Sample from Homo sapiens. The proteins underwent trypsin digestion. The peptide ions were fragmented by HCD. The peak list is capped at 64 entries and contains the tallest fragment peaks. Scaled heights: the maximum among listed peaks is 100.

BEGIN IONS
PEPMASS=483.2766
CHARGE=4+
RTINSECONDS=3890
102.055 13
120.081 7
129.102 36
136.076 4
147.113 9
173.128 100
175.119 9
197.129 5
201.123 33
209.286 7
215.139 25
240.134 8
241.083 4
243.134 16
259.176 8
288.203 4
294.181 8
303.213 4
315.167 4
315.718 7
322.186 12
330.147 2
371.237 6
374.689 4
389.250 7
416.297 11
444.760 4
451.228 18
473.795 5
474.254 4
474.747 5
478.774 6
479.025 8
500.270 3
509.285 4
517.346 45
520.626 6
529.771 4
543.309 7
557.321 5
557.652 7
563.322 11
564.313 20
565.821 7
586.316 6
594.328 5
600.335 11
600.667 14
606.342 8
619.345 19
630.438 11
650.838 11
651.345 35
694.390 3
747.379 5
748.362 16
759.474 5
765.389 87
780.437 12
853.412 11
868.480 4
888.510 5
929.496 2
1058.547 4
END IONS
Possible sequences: {"LEKTAKELEEEITLRK": 0.99}
Mods: none
Chemical formula: C84H148N22O29
Monoisotopic mass: 1929.0783 Da
Matched intensity: 38%
Species: Homo sapiens
Residues whose order the peaks leave open: T4-A5, K6-E7
Identified fragments:
y1 +K	147.11
y2 +R	303.21
y3 +L	416.30
y4 +T	517.35
y4++	259.18
y5 +I	630.44
y5++	315.72
y6 +E	759.47
y7 +E	888.51
y7++	444.76
y8++ +E	509.29
y9++ +L	565.82
y11++ +KE	694.39
y13++ +TA	780.44
y13+++	520.63
y14+++ +K	563.32
y15+++ +E	606.34
b2 +LE	243.13
b5 +KTA	543.31
b10++	586.32
b11++ +E	650.84
y1-H2O	129.10
y6-H2O++	371.24
y8-H2O++	500.27
y9-NH3++	557.32
a2	215.14
p-H2O++++	478.77
p-NH3++++	479.03
imm(E)	102.06